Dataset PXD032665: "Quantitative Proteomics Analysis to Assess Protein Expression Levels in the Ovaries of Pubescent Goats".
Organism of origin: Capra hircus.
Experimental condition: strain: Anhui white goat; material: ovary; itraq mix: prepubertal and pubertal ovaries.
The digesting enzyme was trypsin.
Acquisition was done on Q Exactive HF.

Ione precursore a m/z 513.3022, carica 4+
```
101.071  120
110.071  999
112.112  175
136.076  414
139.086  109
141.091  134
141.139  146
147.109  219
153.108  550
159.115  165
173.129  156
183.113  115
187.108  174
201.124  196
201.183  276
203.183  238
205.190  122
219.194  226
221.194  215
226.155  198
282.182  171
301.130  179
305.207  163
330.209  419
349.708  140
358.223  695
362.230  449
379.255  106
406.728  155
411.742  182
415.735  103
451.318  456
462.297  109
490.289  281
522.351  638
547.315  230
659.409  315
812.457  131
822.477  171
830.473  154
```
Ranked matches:
1. (+304.21)-GQGT(-18.01)LSVVTVYHAK(+304.21) 0.50
2. (+304.21)-GQGTLS(-18.01)VVTVYHAK(+304.21) 0.35
Protein match: Complement C3 (C3, Q2UVX4)
Protein positions: 1337-1350
Taxon: Bos taurus
Peak identities under the best match:
y1 451.318
y2 522.351
y3 659.409
y3^2 330.209
y4 822.477
y4^2 411.742
b1 362.230
b2 490.289
b3 547.315
b6 830.473
b6-H2O 812.457
a2 462.297
internal LS-CO 173.129
internal LS-H2O 183.113
internal SV 187.108
internal LS 201.124
internal YH 301.130
imm. Q 101.071
imm. H 110.071
imm. Y 136.076